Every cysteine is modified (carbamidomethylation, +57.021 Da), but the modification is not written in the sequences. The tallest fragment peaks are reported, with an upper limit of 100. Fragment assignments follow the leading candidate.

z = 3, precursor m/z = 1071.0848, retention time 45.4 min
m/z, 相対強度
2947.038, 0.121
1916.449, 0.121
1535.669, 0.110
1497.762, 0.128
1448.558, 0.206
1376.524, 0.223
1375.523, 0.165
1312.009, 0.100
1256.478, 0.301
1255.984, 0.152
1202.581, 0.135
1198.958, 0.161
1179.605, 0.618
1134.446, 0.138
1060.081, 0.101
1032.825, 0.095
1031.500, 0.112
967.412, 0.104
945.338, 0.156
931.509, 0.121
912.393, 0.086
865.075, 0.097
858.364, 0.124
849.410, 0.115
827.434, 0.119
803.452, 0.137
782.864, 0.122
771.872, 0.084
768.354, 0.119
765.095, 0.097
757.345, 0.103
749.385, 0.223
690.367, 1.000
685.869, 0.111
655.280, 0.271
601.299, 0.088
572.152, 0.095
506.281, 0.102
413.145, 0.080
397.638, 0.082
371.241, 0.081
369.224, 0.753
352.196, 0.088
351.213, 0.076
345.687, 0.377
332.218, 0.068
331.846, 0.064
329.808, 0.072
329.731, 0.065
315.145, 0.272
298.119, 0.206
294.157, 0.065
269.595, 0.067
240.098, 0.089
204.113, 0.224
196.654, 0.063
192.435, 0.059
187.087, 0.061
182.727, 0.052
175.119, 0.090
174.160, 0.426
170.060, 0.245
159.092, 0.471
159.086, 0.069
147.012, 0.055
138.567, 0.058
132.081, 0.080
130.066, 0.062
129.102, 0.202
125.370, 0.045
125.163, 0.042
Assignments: none made
What it could be: none found
Observed mass: 3210.233 Da

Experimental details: Proteins were proteolysed with trypsin. Source instrument: Q Exactive HF.